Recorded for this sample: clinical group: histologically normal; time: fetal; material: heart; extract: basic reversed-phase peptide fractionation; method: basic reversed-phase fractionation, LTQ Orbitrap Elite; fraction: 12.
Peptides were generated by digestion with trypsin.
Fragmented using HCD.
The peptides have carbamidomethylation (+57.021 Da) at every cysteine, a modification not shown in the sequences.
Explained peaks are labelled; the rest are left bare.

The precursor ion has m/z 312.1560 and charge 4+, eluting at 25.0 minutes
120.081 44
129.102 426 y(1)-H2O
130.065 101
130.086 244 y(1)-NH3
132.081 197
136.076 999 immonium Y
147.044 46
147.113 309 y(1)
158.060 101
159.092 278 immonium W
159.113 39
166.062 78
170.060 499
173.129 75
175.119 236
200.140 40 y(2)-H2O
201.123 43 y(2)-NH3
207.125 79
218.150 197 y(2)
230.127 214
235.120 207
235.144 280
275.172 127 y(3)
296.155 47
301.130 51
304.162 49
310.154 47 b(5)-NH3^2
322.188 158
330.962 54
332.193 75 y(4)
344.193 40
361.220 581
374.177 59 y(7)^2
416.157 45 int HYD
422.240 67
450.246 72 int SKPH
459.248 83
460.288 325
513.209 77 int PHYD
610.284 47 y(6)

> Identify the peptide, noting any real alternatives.
WSKPHYDGGAK
Chance of being right: 99%
Could also be: none

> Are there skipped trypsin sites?
The peptide contains none.

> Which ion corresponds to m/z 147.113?
m/z 147.113 is assigned as y(1), that is, the last residue (K), charge 1+.

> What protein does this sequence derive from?
Titin (TTN, Q8WZ42), residues 26632 to 26642.

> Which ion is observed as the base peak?
m/z 136.076, ion immonium Y, the immonium ion of tyrosine.